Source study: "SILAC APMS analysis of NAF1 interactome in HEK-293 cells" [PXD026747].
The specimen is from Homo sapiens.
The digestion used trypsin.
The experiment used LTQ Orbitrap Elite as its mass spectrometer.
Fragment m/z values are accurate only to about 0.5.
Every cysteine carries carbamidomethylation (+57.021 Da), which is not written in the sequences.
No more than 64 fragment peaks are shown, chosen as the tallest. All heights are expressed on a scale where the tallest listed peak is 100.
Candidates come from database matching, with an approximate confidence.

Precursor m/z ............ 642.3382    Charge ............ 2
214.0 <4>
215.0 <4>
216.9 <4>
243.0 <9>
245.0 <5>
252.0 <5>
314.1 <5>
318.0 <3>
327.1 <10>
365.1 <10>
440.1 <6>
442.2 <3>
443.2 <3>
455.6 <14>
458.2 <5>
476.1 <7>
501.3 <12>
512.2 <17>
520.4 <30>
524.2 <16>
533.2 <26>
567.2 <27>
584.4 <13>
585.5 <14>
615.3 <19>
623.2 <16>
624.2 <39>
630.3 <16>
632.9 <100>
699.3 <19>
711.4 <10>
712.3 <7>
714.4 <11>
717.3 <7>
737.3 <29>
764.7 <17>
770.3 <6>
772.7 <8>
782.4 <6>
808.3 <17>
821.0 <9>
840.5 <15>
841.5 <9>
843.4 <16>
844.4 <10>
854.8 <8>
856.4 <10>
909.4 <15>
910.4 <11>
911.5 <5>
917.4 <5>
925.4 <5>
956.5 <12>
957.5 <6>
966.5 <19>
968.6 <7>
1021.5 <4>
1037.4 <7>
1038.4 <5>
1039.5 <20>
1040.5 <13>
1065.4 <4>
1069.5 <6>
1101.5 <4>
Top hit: FAVGTAGLGAEER(+6), 0.99
Modified residues: a heavy SILAC label on R13
Formula: C49[13C]6H88N16O19
Mass error: +0.4 ppm
Explained intensity: 38%
Cleavages seen: 6 of 12
Protein: Beta-1,3-galactosyltransferase 6 (B3GALT6, Q96L58)
Location: 94-106
Order not shown by the fragments: F1-A2, G7-L8, G9-R13
Identified fragments:
567.2,y5
737.3,y7
808.3,y8
909.4,y9
966.5,y10
1065.4,y11
533.2,y11++
318.0,b3
476.1,b5
717.3,b8
458.2,b5-H2O
699.3,b8-H2O
956.5,b11-H2O
632.9,parent-H2O++
910.4,y9 iso1
957.5,b11-H2O iso1